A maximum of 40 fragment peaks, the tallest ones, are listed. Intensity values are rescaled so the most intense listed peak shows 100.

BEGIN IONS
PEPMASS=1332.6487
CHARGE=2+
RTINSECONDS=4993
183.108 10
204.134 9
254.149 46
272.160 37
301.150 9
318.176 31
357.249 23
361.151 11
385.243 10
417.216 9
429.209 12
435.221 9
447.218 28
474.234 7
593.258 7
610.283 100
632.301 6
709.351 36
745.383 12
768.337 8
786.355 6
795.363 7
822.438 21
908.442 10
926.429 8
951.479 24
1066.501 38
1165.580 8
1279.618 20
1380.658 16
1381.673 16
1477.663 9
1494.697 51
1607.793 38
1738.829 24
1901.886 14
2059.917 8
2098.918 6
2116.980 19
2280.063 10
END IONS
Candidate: LSAIYGGTYMLNTNVDELVYENGK - 0.99
Mods: none
Formula: C118H182N28O40S
Theoretical neutral mass: 2663.2789 Da
Error: +1.5 ppm
Share of listed intensity explained: 89%
Bonds covered: 18 of 23
Species: Sordaria macrospora
Residues the ladder does not order: L1-A3, G6-T8, G23-K24
Peak assignments: 610.283: y5 | 1494.697: y13 | 254.149: b3-H2O | 1607.793: y14 | 1066.501: y9 | 272.160: b3 | 709.351: y6 | 318.176: y3 | 447.218: y4 | 1738.829: y15 | 951.479: y8 | 357.249: a4 | 822.438: y7 | 1279.618: y11 | 2116.980: y19 | 1381.673: y12 M+1 | 1380.658: y12 | 1901.886: y16 | 429.209: y4-H2O | 745.383: b8-H2O | 2280.063: y20 | 908.442: b9-H2O | 385.243: b4 | 1477.663: y13-NH3 | 435.221: internal SAIY | 301.150: y3-NH3 | 204.134: y2 | 1165.580: y10 | 593.258: y5-NH3

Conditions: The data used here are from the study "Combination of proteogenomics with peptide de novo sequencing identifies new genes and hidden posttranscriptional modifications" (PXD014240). The origin of the sample is Sordaria macrospora. The sample: strain: R19027 (wild type); genotype: wild type; genome: PRJNA391581; material: mycelium; time: 7 days; medium: BMM liquid medium; method: trypsin digestion, pH 8. Peptides were produced with trypsin as the protease.